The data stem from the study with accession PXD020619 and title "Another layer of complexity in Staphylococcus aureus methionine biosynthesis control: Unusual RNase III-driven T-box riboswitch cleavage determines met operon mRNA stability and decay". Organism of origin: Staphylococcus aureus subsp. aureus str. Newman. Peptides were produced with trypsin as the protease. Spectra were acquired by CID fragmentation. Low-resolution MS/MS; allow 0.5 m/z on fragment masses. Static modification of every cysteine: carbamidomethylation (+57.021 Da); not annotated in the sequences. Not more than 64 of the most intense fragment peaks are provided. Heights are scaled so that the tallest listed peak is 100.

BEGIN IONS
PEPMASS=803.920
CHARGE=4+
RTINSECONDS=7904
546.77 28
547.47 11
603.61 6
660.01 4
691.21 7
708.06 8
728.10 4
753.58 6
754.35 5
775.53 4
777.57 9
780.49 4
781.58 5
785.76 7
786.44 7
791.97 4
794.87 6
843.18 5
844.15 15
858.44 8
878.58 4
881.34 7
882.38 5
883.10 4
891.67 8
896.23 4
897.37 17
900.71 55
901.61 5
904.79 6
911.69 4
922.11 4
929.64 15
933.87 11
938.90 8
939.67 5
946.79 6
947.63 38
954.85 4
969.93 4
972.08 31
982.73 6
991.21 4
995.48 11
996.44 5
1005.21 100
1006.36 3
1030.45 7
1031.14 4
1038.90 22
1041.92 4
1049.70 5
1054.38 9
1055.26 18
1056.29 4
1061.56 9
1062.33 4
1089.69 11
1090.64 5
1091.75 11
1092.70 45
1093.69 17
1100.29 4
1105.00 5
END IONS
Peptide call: VTVDVGIAEAK[Label:13C(6)15N(2)]PEDYDALLIPGGFSPDHLR[Label:13C(6)15N(4)]
Estimated probability: 0.99
Modifications: a heavy SILAC label on K11 and a heavy SILAC label on R30 | Calculated monoisotopic mass: 3211.6520 Da | Intensity explained: 38% | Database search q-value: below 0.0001 | Taxon: Staphylococcus aureus | Measured neutral mass: 3211.651 Da | Stretches of unproven order: T2-V3, G6-I7, A8-E9, A10-K11, P12-I20, G22-R30
Assigned peaks: y25^3 = 900.71, y10 = 1092.70, y27^3 = 972.08, b11^2 or y10^2 = 546.77, y29^3 = 1038.90, y10 13C = 1093.69, y23^3 = 844.15, b11 = 1091.75, y26^3 = 933.87, y9 = 995.48, y19^2 or b20^2 = 1061.56, y21^3 = 777.57, y9 13C = 996.44